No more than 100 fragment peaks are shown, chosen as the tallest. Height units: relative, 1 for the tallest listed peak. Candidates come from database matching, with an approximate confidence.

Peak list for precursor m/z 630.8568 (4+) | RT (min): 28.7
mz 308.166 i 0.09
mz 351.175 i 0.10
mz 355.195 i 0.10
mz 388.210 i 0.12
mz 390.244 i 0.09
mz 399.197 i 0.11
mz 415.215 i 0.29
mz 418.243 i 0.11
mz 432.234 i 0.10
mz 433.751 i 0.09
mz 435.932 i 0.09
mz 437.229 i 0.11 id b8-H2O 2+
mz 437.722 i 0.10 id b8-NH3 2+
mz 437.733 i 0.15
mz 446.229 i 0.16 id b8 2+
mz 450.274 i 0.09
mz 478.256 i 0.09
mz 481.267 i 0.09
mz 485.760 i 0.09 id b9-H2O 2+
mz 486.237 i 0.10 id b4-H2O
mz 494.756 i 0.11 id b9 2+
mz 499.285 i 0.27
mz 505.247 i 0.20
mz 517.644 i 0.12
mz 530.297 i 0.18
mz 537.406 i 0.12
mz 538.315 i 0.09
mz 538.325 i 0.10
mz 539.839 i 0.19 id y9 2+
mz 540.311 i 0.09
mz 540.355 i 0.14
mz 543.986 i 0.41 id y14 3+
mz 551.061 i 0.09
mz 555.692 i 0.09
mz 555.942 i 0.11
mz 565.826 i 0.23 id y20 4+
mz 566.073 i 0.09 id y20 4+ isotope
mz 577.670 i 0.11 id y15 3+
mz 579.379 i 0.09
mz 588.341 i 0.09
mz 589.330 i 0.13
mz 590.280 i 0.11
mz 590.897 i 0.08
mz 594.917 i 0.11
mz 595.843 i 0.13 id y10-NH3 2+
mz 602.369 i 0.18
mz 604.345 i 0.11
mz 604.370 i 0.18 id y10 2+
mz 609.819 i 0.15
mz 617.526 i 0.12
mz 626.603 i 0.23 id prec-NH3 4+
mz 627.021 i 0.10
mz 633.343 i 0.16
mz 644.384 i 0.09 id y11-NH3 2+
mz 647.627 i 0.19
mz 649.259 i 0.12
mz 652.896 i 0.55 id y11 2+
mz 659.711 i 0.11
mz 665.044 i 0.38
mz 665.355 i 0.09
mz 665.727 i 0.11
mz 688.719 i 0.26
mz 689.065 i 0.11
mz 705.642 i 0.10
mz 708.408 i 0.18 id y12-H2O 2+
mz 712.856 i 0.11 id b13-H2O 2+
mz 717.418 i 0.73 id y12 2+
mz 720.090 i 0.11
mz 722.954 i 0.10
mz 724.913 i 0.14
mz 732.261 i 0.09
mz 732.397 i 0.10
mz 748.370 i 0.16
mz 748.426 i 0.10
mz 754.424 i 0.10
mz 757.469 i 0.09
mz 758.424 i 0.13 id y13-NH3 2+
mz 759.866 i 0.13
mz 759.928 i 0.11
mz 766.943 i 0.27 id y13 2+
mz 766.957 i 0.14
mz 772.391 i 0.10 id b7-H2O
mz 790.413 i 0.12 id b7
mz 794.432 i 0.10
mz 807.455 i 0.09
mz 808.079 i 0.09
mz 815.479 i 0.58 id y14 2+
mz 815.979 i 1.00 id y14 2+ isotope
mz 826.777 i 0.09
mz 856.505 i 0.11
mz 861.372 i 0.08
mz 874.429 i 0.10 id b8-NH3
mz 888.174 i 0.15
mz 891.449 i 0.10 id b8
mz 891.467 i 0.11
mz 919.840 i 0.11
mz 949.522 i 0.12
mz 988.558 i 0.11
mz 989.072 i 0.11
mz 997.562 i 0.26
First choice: [Acetyl]-AFKDTGKTPVEPEVAIHRIRIT (0.90)
Modifications: acetylation on the N-terminus | Chemical formula: C113H186N32O33 | Share of listed intensity explained: 41% | Backbone bonds with an ion: 8 of 21 | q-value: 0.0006 | Protein: Small ribosomal subunit protein uS10 (Rps20, P60867) | Location: 2-23 | Species: Mus musculus | Observed mass: 2519.398 Da | Order not shown by the fragments: A1-F2, K3-K7, V14-T22

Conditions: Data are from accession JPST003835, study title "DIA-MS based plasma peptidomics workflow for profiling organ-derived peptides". The sample material stems from Mus musculus. No protease digestion was performed before the peptides were measured. Recorded on timsTOF HT.